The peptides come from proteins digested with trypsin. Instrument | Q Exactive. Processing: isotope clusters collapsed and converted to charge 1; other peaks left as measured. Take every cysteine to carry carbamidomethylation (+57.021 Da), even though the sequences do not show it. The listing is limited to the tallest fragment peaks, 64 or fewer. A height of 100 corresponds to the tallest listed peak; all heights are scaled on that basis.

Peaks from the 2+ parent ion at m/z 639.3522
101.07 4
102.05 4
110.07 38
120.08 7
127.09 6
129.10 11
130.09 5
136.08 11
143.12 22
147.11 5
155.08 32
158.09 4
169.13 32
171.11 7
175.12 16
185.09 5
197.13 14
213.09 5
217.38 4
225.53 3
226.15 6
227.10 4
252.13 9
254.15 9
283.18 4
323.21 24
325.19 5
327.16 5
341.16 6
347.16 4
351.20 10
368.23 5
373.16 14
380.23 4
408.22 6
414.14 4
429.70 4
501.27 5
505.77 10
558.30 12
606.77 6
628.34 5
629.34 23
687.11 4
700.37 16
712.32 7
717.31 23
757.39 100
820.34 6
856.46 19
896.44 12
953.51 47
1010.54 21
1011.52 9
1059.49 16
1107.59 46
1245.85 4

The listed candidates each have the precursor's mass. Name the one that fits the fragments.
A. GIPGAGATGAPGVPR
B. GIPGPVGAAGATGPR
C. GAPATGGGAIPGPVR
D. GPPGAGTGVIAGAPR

Candidate B: GIPGPVGAAGATGPR. The b and y ions that match come to 7 for A, 13 for B, 1 for C and 3 for D.

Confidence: very strong
Explained peaks: 127.09 PG-CO internal, 143.12 a2, 155.08 PG internal, 158.09 y1-NH3, 169.13 PV-CO internal, 171.11 b2, 175.12 y1, 197.13 PV internal, 252.13 PGP internal, 254.15 GPV internal, 325.19 b4, 351.20 PGPV internal, 408.22 PGPVG internal, 501.27 y5, 505.77 y12++, 558.30 y6, 629.34 y7, 700.37 y8, 757.39 y9, 856.46 y10, 953.51 y11, 1010.54 y12, 1107.59 y13